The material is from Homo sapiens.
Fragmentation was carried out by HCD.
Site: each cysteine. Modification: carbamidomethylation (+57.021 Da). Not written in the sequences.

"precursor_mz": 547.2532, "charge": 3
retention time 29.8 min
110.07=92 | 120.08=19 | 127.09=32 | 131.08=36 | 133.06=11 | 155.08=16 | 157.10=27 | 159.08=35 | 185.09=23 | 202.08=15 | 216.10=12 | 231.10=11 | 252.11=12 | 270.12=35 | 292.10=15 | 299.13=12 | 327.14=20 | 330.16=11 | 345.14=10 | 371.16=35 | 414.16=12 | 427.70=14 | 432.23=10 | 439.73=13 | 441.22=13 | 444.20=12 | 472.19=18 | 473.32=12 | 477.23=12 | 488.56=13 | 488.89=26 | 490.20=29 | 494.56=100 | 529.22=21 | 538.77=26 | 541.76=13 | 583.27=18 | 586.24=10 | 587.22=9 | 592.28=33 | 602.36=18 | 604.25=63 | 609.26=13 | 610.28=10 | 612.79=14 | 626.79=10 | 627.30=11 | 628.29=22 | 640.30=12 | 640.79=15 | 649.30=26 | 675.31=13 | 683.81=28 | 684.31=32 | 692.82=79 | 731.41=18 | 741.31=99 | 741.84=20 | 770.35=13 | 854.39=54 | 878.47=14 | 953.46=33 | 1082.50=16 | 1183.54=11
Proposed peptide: TGPSNTEVIHNYGHGG
Confidence: 99%
Elemental formula: C69H102N22O25
Theoretical neutral mass: 1638.7386 Da
Mass error: -0.5 ppm
Explained intensity: 77%
Organism: Homo sapiens
Precursor neutral mass: 1638.738 Da
Residues the ladder does not order: T1-G2
Identified fragments: 133.06 is y2, 270.12 is y3, 327.14 is y4, 490.20 is y5, 604.25 is y6, 741.31 is y7, 371.16 is y7++, 854.39 is y8, 427.70 is y8++, 953.46 is y9, 477.23 is y9++, 1082.50 is y10, 541.76 is y10++, 592.28 is y11++, 649.30 is y12++, 692.82 is y13++, 494.56 is y14+++, 159.08 is b2, 252.11 is y3-H2O, 587.22 is y6-NH3, 583.27 is y11-H2O++, 640.30 is y12-H2O++, 640.79 is y12-NH3++, 683.81 is y13-H2O++, 684.31 is y13-NH3++, 131.08 is a2, 127.09 is int GP-CO, 155.08 is int GP, 157.10 is int PS-CO, 185.09 is int PS, 202.08 is int SN, 216.10 is int NT, 231.10 is int TE, 299.13 is int PSN, 330.16 is int TEV, 345.14 is int NTE, 472.19 is int HNYG, 529.22 is int PSNTE, 628.29 is int PSNTEV, 110.07 is immonium H